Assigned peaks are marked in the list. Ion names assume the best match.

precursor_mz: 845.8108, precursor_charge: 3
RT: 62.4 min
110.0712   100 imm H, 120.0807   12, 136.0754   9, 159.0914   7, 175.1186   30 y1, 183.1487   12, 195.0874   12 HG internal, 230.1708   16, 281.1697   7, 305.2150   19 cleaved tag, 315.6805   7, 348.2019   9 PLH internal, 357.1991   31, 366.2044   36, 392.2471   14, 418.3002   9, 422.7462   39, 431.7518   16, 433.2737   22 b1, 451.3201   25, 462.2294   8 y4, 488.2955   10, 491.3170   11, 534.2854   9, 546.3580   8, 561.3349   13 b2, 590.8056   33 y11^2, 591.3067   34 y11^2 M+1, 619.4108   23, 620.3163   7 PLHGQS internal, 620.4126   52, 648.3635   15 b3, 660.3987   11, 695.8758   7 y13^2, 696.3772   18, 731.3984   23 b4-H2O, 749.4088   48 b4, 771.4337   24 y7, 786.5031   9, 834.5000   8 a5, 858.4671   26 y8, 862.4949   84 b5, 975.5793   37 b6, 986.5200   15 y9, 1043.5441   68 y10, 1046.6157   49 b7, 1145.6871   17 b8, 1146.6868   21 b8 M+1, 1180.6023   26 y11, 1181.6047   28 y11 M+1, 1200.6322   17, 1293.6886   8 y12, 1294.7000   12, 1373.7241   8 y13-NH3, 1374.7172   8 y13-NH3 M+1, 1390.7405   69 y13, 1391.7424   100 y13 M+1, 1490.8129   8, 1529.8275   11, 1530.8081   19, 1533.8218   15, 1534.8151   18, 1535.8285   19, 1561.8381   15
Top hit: (tmtpro)-QQSTLIAVPLHGQSPLVTGER
Match probability: 99%
Alternative assignments: none
Modified residues: a TMTpro tag on the N-terminus | Molecular formula: C105[13C]7H188N30[15N]2O34 | Monoisotopic mass: 2534.4141 Da | Precursor error: -1.4 ppm | Share of listed intensity explained: 65% | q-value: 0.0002 | Protein's organism: Homo sapiens | Order not fixed by the main ion series: P15-V17, T18-E20

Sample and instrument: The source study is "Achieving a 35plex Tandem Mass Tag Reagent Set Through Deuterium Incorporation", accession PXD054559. The specimen is from Homo sapiens. The sample: material: cells. Protease used: trypsin. The technique used to fragment the peptides was HCD.